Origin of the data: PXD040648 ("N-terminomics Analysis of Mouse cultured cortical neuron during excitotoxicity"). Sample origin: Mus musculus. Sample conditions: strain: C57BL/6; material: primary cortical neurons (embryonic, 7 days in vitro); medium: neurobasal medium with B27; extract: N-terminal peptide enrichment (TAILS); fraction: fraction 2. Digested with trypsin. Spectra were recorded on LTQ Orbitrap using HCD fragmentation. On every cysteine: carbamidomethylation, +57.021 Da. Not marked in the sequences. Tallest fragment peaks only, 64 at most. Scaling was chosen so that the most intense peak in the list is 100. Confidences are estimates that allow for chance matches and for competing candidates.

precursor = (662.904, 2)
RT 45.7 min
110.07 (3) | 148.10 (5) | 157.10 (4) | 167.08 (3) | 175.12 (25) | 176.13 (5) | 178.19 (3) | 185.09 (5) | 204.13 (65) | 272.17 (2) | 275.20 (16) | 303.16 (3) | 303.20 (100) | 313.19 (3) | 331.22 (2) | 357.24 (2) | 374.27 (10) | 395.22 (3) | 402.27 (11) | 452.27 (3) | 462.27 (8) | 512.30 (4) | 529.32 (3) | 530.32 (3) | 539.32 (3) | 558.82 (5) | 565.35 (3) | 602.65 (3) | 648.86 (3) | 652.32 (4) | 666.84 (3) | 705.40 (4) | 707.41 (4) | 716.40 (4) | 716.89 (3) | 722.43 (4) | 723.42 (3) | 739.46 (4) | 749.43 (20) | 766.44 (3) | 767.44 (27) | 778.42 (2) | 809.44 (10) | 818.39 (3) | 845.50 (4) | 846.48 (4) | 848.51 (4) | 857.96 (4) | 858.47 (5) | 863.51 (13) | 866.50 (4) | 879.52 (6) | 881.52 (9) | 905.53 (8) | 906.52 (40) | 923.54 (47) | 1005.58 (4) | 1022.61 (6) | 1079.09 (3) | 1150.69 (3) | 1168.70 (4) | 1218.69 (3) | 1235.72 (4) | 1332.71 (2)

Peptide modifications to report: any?
Yes, the following: a deuterated dimethyl label on the N-terminus.

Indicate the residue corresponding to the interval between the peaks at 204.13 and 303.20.
A residue mass of 99.07, that of valine (V), matches the observed gap of 99.07.

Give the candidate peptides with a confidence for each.
[+32.0564]-GNVVPSPLPTRR
Chance of being right: 90%
Runners-up: n/a

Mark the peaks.
internal PS-CO = 157.10, internal PS-H2O = 167.08, y1+ = 175.12, a2+ = 176.13, internal PS = 185.09, b2+ = 204.13, a3+ = 275.20, b3+ = 303.20, internal NVV = 313.19, y2+ = 331.22, a4+ = 374.27, b4+ = 402.27, y8++ = 462.27, y4-NH3+ = 512.30, y4+ = 529.32, y6-NH3+ = 722.43, y6+ = 739.46, y8-H2O+ = 905.53, y8-NH3+ = 906.52, y8+ = 923.54, y9-NH3+ = 1005.58, y9+ = 1022.61, b11+ = 1150.69, y11-NH3+ = 1218.69, y11+ = 1235.72

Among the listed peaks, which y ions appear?
y1, y2, y4, y6, y8, y9 and y11.

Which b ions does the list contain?
b2, b3, b4 and b11.

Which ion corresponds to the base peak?
m/z 303.20: b3+, the first 3 residues (GNV), charge 1+.

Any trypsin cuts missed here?
1 missed, following R11.